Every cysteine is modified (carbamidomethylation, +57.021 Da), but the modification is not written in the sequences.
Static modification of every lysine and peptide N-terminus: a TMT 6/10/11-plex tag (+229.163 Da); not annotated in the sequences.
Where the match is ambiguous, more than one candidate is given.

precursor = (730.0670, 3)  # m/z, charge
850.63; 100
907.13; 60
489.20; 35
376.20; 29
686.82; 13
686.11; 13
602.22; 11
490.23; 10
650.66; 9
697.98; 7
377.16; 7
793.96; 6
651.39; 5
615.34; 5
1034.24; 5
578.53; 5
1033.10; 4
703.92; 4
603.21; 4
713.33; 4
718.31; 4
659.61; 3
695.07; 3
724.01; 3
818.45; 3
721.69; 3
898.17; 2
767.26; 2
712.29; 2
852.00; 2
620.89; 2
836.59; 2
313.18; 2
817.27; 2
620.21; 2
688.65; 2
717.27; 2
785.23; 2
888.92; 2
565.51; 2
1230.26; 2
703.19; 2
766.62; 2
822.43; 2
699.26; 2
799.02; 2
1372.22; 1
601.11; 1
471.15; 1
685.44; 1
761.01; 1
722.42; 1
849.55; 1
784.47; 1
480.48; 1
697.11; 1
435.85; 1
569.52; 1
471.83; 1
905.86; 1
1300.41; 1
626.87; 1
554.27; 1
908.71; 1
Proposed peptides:
1. SQQSDEEPVAASQLLK (90%)
Error: +0.1 ppm
Share of listed intensity explained: 74%
Backbone bonds with an ion: 7 of 15
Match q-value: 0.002
Precursor neutral mass: 2187.179 Da
Order not fixed by the main ion series: S1-E7, P8-V9, S12-Q13
Labelled peaks: {"850.63": "b14(2+)", "907.13": "b15(2+)", "489.20": "y2", "376.20": "y1", "686.82": "b11(2+)", "602.22": "y3", "490.23": "y2 13C", "650.66": "b10(2+)", "377.16": "y1 13C", "793.96": "b13(2+)", "615.34": "b9(2+)", "578.53": "y9(2+)", "603.21": "y3 13C", "713.33": "y4-NH3", "724.01": "p-H2O(3+)", "712.29": "y4-H2O", "817.27": "y5"}

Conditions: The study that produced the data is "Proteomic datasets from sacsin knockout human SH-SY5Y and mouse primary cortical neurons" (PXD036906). The sample under study is from Mus musculus. Digestion: trypsin. How were the ions fragmented? By CID. Fragment masses are of low resolution, good to about 0.5 m/z.